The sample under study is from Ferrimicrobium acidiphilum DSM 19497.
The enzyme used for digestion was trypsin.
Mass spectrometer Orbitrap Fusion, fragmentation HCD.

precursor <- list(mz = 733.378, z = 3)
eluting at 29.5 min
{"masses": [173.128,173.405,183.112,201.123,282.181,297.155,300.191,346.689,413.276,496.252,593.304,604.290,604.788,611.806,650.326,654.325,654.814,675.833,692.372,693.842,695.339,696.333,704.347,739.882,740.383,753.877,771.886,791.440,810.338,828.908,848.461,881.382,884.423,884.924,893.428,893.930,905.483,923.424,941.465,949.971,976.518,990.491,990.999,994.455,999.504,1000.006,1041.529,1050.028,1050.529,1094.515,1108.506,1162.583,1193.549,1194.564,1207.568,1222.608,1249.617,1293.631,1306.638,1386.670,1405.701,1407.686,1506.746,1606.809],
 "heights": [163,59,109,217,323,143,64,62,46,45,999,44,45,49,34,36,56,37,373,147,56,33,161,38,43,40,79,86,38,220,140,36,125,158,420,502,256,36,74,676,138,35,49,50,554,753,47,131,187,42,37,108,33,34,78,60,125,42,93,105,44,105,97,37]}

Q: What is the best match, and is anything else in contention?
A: VTVLENGVHSGEAGGVVPSSFR (prob. 99%)

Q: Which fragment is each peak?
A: 496.252 -> y4, 593.304 -> y5, 297.155 -> y5++, 692.372 -> y6, 346.689 -> y6++, 791.440 -> y7, 848.461 -> y8, 905.483 -> y9, 976.518 -> y10, 1162.583 -> y12, 1249.617 -> y13, 1386.670 -> y14, 693.842 -> y14++, 771.886 -> y16++, 828.908 -> y17++, 893.428 -> y18++, 949.971 -> y19++, 999.504 -> y20++, 1050.028 -> y21++, 201.123 -> b2, 300.191 -> b3, 413.276 -> b4, 1222.608 -> b12, 611.806 -> b12++, 1293.631 -> b13, 675.833 -> b14++, 1407.686 -> b15, 704.347 -> b15++, 1506.746 -> b16, 753.877 -> b16++, 884.423 -> y18-H2O++, 941.465 -> y19-NH3++, 990.491 -> y20-H2O++, 990.999 -> y20-NH3++, 183.112 -> b2-H2O, 282.181 -> b3-H2O, 695.339 -> b15-H2O++, 173.128 -> a2, 884.924 -> y18-H2O++ isotope, 893.930 -> y18++ isotope, 1000.006 -> y20++ isotope, 1050.529 -> y21++ isotope

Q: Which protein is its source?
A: Peptidase M20 dimerisation domain-containing protein (FEAC_27960, A0A0D8FQP2), residues 215 to 236.

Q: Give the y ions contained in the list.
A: y4, y5, y6, y7, y8, y9, y10, y12, y13, y14, y16, y17, y18, y19, y20 and y21.

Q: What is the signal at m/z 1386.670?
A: Identity of m/z 1386.670: y14 - the last 14 residues (HSGEAGGVVPSSFR), charge 1+.

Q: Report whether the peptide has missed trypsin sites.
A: No.